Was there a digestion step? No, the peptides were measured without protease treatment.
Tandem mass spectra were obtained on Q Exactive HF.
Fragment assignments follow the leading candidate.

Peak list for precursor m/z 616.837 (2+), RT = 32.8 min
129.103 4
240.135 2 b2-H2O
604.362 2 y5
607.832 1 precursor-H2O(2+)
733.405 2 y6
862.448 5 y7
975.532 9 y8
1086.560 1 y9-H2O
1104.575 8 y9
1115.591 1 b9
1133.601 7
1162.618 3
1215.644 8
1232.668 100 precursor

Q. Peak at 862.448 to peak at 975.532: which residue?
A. It works out to 113.084, which fits leucine or isoleucine (L/I) (residue mass 113.084).

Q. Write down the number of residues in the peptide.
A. Residues: 10.

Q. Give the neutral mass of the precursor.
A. First m/z − 1.00728, then × 2: 1231.659 Da.

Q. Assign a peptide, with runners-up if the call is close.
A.
#1 KEIEEAMKRV	confident, 99%

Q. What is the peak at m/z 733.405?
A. It is y6 at m/z 733.405: the last 6 residues (EAMKRV), charge 1+.

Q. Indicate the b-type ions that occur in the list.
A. b9.